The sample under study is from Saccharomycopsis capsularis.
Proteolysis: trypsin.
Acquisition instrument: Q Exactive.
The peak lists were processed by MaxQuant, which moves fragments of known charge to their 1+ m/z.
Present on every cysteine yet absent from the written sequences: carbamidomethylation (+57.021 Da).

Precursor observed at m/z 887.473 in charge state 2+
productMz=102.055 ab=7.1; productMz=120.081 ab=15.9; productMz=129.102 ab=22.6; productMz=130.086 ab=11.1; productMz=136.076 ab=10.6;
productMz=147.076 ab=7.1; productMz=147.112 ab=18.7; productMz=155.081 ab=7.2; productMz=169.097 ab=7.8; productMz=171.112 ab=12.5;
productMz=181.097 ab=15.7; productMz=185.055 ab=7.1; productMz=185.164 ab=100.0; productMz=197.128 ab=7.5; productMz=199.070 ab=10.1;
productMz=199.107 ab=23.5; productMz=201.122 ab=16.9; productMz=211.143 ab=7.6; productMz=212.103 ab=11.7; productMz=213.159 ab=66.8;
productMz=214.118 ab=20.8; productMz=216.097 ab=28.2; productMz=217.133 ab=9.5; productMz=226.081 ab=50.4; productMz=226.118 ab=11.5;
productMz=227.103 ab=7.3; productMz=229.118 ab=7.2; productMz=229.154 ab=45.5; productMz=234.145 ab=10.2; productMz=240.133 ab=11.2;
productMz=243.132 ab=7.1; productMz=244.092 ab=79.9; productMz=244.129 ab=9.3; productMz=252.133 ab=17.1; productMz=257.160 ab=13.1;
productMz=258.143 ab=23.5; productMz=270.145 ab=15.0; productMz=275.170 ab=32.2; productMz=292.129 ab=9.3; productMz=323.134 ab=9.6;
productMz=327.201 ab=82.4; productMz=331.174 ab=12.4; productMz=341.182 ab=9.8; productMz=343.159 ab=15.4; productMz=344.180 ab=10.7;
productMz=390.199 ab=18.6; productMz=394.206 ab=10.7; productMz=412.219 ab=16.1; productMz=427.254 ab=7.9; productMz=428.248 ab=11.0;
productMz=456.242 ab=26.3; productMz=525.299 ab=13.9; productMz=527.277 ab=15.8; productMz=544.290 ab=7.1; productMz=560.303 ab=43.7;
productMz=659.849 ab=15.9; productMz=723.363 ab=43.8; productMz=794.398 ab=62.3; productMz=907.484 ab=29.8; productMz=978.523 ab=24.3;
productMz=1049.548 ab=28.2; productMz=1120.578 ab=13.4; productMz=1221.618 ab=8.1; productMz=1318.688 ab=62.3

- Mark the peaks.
  102.06 -> imm(E), 129.10 -> y1-H2O, 130.09 -> y1-NH3, 136.08 -> imm(Y), 147.11 -> y1, 171.11 -> internal GL, 181.10 -> internal PT-H2O, 185.16 -> a2, 199.11 -> internal PT, 201.12 -> internal LD-CO, 213.16 -> b2, 214.12 -> internal VN, 216.10 -> internal NE-CO, 226.08 -> internal NE-H2O, 226.12 -> internal TAA-H2O, 227.10 -> internal EP, 229.12 -> internal LD, 244.09 -> internal NE, 244.13 -> internal TAA, 252.13 -> internal PTA-H2O, 257.16 -> y2-H2O, 258.14 -> y2-NH3, 270.15 -> internal PTA, 275.17 -> y2, 292.13 -> internal AYG, 327.20 -> b3, 341.18 -> internal PTAA, 343.16 -> internal VNE, 390.20 -> y3, 412.22 -> internal PTAAA, 428.25 -> a4, 456.24 -> b4, 525.30 -> internal PTAAAI, 560.30 -> y5, 659.85 -> y13++, 723.36 -> y6, 794.40 -> y7, 907.48 -> y8, 978.52 -> y9, 1049.55 -> y10, 1318.69 -> y13

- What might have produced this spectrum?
  IVNEPTAAAIAYGLDQK
Assignment confidence: 99%
Alternative assignments: none close

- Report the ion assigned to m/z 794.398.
  The peak at m/z 794.398 is y7: the last 7 residues (AYGLDQK), charge 1+.

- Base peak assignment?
  The identity of the m/z 185.164 peak is a2: the first 2 residues (IV), charge 1+, minus CO.

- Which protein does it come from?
  Endoplasmic reticulum chaperone BIP (DASC09_044940, A0AAV5QRU0, Saccharomycopsis crataegensis), residues 213 to 229.

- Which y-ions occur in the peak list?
  y1, y2, y3, y5, y6, y7, y8, y9, y10 and y13.